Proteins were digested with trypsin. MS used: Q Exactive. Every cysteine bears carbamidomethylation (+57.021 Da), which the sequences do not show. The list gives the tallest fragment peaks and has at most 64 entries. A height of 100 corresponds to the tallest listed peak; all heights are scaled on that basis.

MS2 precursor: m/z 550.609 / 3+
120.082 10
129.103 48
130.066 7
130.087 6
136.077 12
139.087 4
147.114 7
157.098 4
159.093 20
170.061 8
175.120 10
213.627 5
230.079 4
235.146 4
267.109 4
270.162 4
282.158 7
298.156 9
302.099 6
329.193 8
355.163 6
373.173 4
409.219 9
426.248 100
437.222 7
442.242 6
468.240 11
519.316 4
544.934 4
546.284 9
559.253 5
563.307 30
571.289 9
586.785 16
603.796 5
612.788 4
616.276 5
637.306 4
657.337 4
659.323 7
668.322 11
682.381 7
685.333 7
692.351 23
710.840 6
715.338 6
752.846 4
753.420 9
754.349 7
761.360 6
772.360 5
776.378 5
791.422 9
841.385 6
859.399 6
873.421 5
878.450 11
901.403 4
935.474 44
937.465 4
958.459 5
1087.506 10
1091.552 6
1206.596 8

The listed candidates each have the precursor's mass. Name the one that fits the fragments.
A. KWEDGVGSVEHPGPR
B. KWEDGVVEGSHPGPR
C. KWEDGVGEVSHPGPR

Candidate A, KWEDGVGSVEHPGPR. b and y ions with a match: 25 for A, 19 for B and 22 for C.

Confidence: firm, 99%
Peak labels:
internal-GV-28: 129.10
internal-GV: 157.10
Imm-W: 159.09
y1: 175.12
y4^2+: 213.63
internal-EH: 267.11
y5^2+: 282.16
b2-17: 298.16
internal-EDG: 302.10
y3: 329.19
internal-GSVE: 373.17
y4-17: 409.22
y4: 426.25
y9^2+: 468.24
precursor-17^3+: 544.93
y11^2+: 546.28
b4: 559.25
y5: 563.31
y12^2+: 603.80
b11^2+: 612.79
b5: 616.28
y13-18^2+: 659.32
y13^2+: 668.32
y6: 692.35
b6: 715.34
y14-17^2+: 752.85
b7-18: 754.35
y14^2+: 761.36
b7: 772.36
y7: 791.42
b8-18: 841.39
b8: 859.40
y8: 878.45
y9: 935.47
b9: 958.46
b10: 1087.51
y11: 1091.55
y12: 1206.60